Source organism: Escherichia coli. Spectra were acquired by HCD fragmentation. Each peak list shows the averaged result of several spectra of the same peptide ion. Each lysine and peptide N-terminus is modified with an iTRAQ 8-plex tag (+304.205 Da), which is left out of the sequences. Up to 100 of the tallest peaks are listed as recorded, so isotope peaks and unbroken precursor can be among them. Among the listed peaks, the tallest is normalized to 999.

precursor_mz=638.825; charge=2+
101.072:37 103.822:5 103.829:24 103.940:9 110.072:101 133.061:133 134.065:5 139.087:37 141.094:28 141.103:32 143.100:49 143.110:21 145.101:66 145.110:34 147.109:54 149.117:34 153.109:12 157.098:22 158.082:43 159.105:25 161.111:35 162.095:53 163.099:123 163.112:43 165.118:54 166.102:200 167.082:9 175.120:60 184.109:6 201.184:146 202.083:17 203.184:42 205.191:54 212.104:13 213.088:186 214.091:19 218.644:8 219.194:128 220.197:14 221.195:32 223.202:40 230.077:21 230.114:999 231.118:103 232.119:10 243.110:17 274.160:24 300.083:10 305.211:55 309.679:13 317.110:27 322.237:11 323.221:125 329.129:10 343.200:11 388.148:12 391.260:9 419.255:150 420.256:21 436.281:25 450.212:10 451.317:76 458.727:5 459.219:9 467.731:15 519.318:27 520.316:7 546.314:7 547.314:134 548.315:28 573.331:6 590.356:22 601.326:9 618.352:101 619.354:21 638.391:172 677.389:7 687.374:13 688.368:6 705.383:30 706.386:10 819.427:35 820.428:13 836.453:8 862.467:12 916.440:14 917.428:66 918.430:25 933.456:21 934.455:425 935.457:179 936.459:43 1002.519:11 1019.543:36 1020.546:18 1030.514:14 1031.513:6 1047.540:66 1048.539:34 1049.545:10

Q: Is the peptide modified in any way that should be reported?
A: No reportable modification.

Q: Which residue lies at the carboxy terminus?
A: The residue is asparagine (N).

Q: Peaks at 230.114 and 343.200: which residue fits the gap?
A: The step is 113.086; leucine or isoleucine (L/I) has residue mass 113.084 and matches it.

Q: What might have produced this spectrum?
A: NQASNDLPN [99%]

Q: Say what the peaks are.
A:
- Q immonium, 101.072
- y1, 133.061
- y1 13C, 134.065
- internal-SN, 202.083
- y2-H2O, 212.104
- y2-NH3, 213.088
- y2-NH3 13C, 214.091
- internal-ND, 230.077
- y2, 230.114
- y2 13C, 231.118
- y2 13C2, 232.119
- whole tag, 305.211
- internal-SND, 317.110
- y3, 343.200
- internal-ASND, 388.148
- a1, 391.260
- b1, 419.255
- b1 13C, 420.256
- a2, 519.318
- a2 13C, 520.316
- b2, 547.314
- b2 13C, 548.315
- a3, 590.356
- b3-NH3, 601.326
- b3, 618.352
- b3 13C, 619.354
- a4, 677.389
- b4-H2O, 687.374
- b4-H2O 13C, 688.368
- b4, 705.383
- b4 13C, 706.386
- b5, 819.427
- b5 13C, 820.428
- b6-H2O, 916.440
- b6-NH3, 917.428
- b6-NH3 13C, 918.430
- b6, 934.455
- b6 13C, 935.457
- b6 13C2, 936.459
- a7, 1019.543
- a7 13C, 1020.546
- b7-NH3, 1030.514
- b7-NH3 13C, 1031.513
- b7, 1047.540
- b7 13C, 1048.539
- b7 13C2, 1049.545

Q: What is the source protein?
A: Acid stress chaperone HdeB (hdeB, P0AET2), residues 100 to 108.

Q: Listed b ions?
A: b1, b2, b3, b4, b5, b6 and b7.

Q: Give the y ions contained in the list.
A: y1, y2 and y3.